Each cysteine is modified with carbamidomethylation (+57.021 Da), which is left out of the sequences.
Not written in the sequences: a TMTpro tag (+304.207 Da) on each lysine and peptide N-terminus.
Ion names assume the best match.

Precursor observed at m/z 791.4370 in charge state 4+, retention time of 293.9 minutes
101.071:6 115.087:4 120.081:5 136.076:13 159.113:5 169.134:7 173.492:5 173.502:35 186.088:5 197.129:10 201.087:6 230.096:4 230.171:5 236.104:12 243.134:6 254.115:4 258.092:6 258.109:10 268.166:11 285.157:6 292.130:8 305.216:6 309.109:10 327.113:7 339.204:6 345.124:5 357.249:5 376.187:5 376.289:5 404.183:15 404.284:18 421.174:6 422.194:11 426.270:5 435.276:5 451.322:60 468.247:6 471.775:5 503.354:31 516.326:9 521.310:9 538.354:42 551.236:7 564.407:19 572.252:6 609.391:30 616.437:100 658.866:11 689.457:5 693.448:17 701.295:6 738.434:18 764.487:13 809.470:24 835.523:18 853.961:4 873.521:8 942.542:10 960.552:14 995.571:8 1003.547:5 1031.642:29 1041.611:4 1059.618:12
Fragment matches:
451.322	y1
538.354	y2
609.391	y3
738.434	y4
809.470	y5
995.571	y7
404.284	b1
503.354	b2
616.437	b3
873.521	b5
960.552	b6
1059.618	b7
942.542	b6-H2O
1041.611	b7-H2O
376.289	a1
186.088	internal-GQ
201.087	internal-AE
230.096	internal-PC-CO
258.092	internal-PC
258.109	internal-QE
285.157	internal-QVG
292.130	internal-YQ
327.113	internal-PCS-H2O
345.124	internal-PCS
421.174	internal-QEY
572.252	internal-PCSVQ
701.295	internal-PCSVQE
101.071	immonium Q
136.076	immonium Y
305.216	whole tag
Peptide call: VVLPCSVQEYQVGQLYSVAEASK [90%]
Mods: only the fixed ones
Formula: C129[13C]14H230N30[15N]4O43S
Monoisotopic mass: 3161.6928 Da
Precursor error: +8.2 ppm
Intensity explained: 59%
Backbone bonds with an ion: 12 of 22
Measured neutral mass: 3161.719 Da
Order taken from the database: P4-C5, Q8-Y16, S17-V18

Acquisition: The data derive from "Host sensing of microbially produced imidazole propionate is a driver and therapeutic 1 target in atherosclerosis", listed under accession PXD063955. The specimen is from Mus musculus. Enzyme: trypsin. Precursors were fragmented using HCD; instrument: Orbitrap Fusion.